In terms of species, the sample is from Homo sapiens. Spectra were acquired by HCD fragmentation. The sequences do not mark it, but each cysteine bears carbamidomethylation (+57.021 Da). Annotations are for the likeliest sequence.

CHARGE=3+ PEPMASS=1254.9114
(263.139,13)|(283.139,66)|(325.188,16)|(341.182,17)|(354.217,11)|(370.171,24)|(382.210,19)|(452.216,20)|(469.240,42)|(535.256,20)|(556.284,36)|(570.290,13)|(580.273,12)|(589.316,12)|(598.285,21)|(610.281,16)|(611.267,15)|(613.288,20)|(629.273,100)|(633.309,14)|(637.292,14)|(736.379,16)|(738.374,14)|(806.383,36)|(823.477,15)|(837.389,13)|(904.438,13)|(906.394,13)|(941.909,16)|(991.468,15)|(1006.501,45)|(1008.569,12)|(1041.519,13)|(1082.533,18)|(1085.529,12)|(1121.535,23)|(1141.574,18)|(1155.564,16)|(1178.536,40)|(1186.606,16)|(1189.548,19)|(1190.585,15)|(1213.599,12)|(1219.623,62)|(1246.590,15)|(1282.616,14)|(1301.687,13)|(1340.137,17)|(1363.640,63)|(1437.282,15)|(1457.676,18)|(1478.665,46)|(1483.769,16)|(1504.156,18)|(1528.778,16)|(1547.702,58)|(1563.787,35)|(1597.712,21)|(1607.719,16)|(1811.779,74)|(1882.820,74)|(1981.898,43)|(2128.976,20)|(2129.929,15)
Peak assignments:
m/z 283.139: PNA internal
m/z 370.171: SPNA internal
m/z 382.210: PNAV internal
m/z 469.240: PNAVS internal
m/z 556.284: y5
m/z 570.290: b6
m/z 738.374: b8-H2O
m/z 806.383: y7
m/z 906.394: y18 2+
m/z 941.909: y19 2+
m/z 991.468: y20 2+
m/z 1006.501: y9
m/z 1085.529: b11
m/z 1121.535: y10
m/z 1178.536: y11
m/z 1363.640: y14
m/z 1478.665: y15
m/z 1504.156: y29 2+
m/z 1547.702: y30 2+
m/z 1607.719: y16
m/z 1811.779: y18
m/z 1882.820: y19
m/z 1981.898: y20
m/z 2128.976: y21
Proposed sequence: SISPNAVSAEEDGYTLFVAGFEDGGAGDSLSYHSGQK (0.90)
Mods: none; Elemental formula: C163H240N42O61; Calculated mass: 3761.6969 Da; Error: +4.1 ppm; Intensity explained: 52%; Bonds covered: 16 of 36; Residues the ladder does not order: S1-A6, A9-E11, D12-L16, G20-F21, G24-A26, S29-L30, S31-Y32, H33-K37